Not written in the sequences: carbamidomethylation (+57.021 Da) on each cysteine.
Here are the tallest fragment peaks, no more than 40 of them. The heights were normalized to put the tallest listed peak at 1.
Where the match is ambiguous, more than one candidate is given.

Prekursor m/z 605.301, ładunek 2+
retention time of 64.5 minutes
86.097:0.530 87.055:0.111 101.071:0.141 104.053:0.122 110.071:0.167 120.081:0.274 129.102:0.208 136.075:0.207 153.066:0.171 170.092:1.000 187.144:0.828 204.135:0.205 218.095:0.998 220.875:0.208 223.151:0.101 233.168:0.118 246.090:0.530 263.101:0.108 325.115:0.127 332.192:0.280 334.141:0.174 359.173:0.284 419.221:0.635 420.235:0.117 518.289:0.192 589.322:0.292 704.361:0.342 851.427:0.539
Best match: NMLFDAVSGQK (0.99)
Chemical formula: C52H84N14O17S
Cleavages seen: 7 of 10
Species: Streptococcus pneumoniae
Precursor neutral mass: 1208.587 Da
Order not shown by the fragments: N1-M2, G9-K11
Interpreted peaks:
86.097:0.530[imm. L/I] 87.055:0.111[a1] 101.071:0.141[imm. Q] 104.053:0.122[imm. M] 110.071:0.167[unknown] 120.081:0.274[imm. F] 129.102:0.208[y1-H2O] 136.075:0.207[unknown] 153.066:0.171[unknown] 170.092:1.000[unknown] 187.144:0.828[unknown] 204.135:0.205[unknown] 218.095:0.998[a2] 220.875:0.208[unknown] 223.151:0.101[unknown] 233.168:0.118[unknown] 246.090:0.530[b2] 263.101:0.108[int. FD] 325.115:0.127[unknown] 332.192:0.280[y3] 334.141:0.174[int. FDA] 359.173:0.284[b3] 419.221:0.635[y4] 420.235:0.117[unknown] 518.289:0.192[y5] 589.322:0.292[y6] 704.361:0.342[y7] 851.427:0.539[y8]

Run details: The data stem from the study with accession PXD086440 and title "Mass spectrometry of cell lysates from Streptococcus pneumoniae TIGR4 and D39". The study's record names Streptococcus pneumoniae TIGR4 and Streptococcus pneumoniae D39. The peptides result from digestion with trypsin. Note that the instrument was Q Exactive HF.